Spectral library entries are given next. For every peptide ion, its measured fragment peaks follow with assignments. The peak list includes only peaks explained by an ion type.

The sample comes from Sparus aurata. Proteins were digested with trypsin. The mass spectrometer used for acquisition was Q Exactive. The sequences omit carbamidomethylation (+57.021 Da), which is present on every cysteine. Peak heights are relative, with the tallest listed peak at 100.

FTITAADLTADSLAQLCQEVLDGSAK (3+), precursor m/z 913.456
200.102 [10][internal AQ] 215.139 [13][internal TI] 218.150 [13][y2] 221.128 [15][a2] 231.112 [13][b2-18] 249.123 [26][b2] 258.108 [8][internal QE] 272.160 [7][internal SLA]
288.119 [10][internal TAD] 289.096 [15][internal CQ] 344.195 [26][b3-18] 362.203 [60][b3] 402.180 [8][internal QLC] 418.139 [15][internal CQE] 463.255 [7][b4] 477.230 [43][y5]
590.313 [51][y6] 605.328 [14][b6] 689.381 [28][y7] 702.347 [12][b7-18] 720.354 [20][b7] 800.408 [11][y8-18] 815.427 [8][b8-18] 818.421 [35][y8]
833.438 [11][b8] 916.479 [13][b9-18] 929.459 [12][y9-17] 946.479 [30][y9] 1088.497 [9][y10-18] 1106.513 [100][y10] 1189.567 [13][b12-18] 1219.597 [39][y11]
1330.630 [17][y12-17] 1347.659 [31][y12] 1418.692 [28][y13]
How sure: near certain, 99%